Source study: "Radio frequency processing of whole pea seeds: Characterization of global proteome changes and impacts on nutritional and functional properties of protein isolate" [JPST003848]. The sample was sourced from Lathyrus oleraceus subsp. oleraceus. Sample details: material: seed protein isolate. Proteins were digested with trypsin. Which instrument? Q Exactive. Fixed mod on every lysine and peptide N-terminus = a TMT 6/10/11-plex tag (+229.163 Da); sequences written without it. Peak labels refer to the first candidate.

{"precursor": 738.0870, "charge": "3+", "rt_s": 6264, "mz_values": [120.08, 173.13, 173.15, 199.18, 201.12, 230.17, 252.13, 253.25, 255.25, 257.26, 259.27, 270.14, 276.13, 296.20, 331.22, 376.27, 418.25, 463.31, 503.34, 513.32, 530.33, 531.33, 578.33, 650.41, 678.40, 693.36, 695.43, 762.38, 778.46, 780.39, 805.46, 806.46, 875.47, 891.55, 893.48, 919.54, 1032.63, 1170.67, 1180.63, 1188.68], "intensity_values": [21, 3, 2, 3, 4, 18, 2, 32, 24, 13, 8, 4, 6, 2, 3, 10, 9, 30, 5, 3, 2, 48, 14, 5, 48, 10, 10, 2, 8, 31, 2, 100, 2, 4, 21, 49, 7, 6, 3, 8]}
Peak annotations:
  806.46 b5
  919.54 b6
  531.33 b3
  678.40 b4
  780.39 y5
  463.31 y2
  893.48 y6
  120.08 F immonium
  230.17 whole tag
  578.33 y3
  693.36 y4
  376.27 y1
  418.25 b2
  1188.68 b9-18
  778.46 a5
  1032.63 b7
  276.13 int. FQ
  503.34 a3
  650.41 a4
  891.55 a6
  201.12 int. SL
  331.22 b1
  173.13 int. SL-28
  1180.63 y9
  513.32 b3-18
  762.38 y5-18
  875.47 y6-18
Assignment: TSLFQLLSSIISDDSK
P(correct): 99%
Could also be: none
Theoretical neutral mass: 2211.2404 Da; Mass error: -0.6 ppm; Bonds covered: 13 of 15; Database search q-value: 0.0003; Protein: ARM repeat superfamily protein (KIW84_075582, A0A9D4VX26); Species: Pisum sativum; Precursor neutral mass: 2211.239 Da; Order not fixed by the main ion series: S8-I10